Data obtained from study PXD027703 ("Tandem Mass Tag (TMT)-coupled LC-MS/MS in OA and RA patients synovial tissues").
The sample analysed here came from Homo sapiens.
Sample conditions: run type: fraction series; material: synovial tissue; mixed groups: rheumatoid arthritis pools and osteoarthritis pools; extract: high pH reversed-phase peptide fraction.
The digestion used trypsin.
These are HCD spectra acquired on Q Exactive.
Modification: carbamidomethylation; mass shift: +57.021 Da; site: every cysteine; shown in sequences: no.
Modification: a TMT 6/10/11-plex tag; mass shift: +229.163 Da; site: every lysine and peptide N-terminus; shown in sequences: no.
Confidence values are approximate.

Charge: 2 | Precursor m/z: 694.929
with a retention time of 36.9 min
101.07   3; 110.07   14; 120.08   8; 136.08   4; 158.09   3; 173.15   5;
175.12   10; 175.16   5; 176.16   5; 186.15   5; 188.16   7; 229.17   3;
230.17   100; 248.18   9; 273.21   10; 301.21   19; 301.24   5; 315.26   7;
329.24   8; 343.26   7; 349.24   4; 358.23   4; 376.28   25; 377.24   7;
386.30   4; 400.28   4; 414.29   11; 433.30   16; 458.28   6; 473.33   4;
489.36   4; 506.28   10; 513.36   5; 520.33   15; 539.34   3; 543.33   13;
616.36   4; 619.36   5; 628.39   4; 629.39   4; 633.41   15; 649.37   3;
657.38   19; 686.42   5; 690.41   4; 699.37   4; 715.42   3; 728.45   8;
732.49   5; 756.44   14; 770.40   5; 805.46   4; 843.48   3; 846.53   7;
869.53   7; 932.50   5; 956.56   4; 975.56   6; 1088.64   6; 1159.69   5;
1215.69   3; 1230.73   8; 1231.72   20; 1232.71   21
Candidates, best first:
#1 ALENVLSGK: 99%
PTMs: only the fixed ones | Calculated monoisotopic mass: 1387.8441 Da | Explained intensity: 55% | Bond coverage: 8 of 8 | Species: Homo sapiens
Fragment matches: cleaved tag 230.17; a1 273.21; b1 301.21; y5-17^2+ 358.23; y1 376.28; a2 386.30; b2 414.29; y2 433.30; y3 520.33; b3 543.33; a4 629.39; y4 633.41; b4 657.38; prec-17^2+ 686.42; a5 728.45; y5 732.49; b5 756.44; y6 846.53; b6 869.53; b7 956.56; y7 975.56; y8 1088.64
Likely also present: FEIACYK (2+, m/z 694.89): b2 506.28; y2 539.34; b3 619.36; b4 690.41; y3 699.37; y4 770.40